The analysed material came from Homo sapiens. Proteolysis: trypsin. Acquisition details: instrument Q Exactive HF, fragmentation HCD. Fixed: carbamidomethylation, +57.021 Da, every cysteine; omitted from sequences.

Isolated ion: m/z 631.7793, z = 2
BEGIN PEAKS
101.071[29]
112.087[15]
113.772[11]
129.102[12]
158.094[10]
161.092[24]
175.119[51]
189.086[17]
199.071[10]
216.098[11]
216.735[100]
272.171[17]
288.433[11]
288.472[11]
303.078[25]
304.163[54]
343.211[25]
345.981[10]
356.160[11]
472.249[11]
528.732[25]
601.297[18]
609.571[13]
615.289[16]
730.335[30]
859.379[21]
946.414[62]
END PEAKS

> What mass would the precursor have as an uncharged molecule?
The expression (m/z − 1.00728) × 2 evaluates to 1261.544 Da.

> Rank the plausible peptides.
TSQSEEEEAPR, 99%

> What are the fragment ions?
946.414  y8
175.119  y1
730.335  y6
101.071  immonium Q
528.732  y9-H2O^2
343.211  y3
161.092  a2
859.379  y7
601.297  y5
189.086  b2
272.171  y2
112.087  immonium R-NH3
216.098  int SQ
472.249  y4
158.094  y1-NH3

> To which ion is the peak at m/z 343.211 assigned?
The ion y3 gives the peak at m/z 343.211; it corresponds to the last 3 residues (APR), charge 1+.

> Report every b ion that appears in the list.
b2.

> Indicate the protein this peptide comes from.
[F-actin]-monooxygenase MICAL3 (MICAL3, Q7RTP6), residues 684 to 694.